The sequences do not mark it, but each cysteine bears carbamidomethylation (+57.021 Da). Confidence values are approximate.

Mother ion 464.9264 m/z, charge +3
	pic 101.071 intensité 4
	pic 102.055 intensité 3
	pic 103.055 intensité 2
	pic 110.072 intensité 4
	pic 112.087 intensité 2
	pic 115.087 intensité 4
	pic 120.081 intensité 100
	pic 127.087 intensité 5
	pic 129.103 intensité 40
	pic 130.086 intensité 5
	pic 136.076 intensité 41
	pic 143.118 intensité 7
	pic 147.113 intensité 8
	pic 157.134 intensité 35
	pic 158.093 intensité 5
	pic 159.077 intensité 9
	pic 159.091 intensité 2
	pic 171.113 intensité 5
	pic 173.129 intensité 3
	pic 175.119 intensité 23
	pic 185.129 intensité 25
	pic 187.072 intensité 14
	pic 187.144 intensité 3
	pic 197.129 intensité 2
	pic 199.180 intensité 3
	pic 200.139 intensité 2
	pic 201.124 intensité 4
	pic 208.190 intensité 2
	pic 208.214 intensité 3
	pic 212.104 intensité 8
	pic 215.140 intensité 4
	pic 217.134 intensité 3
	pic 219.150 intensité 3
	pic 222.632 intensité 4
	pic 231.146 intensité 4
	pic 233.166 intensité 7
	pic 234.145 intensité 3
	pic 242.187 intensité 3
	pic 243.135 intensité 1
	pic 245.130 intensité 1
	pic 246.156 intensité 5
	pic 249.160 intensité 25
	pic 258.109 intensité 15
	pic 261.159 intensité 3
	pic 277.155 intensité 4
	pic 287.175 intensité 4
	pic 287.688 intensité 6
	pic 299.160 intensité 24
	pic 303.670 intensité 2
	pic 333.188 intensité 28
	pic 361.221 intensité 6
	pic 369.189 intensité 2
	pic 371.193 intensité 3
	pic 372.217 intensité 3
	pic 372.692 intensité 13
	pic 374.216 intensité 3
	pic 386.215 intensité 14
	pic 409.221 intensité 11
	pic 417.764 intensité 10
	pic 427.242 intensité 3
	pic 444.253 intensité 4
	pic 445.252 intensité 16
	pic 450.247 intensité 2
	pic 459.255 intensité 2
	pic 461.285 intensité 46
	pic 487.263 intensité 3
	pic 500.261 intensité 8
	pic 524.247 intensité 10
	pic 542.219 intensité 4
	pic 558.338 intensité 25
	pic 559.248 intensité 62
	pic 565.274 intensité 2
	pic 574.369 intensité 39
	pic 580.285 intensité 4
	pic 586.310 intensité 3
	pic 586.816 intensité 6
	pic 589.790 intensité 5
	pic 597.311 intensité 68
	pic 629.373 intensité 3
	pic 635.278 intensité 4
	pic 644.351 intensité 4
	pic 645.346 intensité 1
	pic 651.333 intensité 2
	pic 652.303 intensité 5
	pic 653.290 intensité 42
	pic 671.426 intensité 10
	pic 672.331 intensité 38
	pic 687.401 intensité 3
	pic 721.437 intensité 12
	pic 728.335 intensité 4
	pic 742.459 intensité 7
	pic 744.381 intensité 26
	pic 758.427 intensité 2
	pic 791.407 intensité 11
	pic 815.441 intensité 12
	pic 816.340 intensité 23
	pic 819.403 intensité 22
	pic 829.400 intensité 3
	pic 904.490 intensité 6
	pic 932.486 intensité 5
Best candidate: REGTDLFLKSAR
Estimated confidence: very strong
Theoretical neutral mass: 1391.7521 Da
Precursor mass error: +3.8 ppm
Observed mass: 1391.757 Da
Order not fixed by the main ion series: R1-D5
Assigned peaks: y1 175.12 | y2 246.16 | y3 333.19 | y4 461.29 | y4^2 231.15 | y5 574.37 | y5^2 287.69 | y6 721.44 | y6^2 361.22 | y7^2 417.76 | b5 559.25 | b6 672.33 | b7 819.40 | b8 932.49 | y1-NH3 158.09 | y4-NH3 444.25 | y4-NH3^2 222.63 | b5-NH3 542.22 | a7 791.41 | a8 904.49 | immonium E 102.06 | immonium R-NH3 112.09 | immonium F 120.08

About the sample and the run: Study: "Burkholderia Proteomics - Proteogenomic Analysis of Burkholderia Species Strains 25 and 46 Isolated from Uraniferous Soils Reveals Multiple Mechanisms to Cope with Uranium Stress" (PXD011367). The analysed material came from Burkholderia sp. H5.7(2011). Digestion protease: trypsin. What were the spectra measured on? Q Exactive.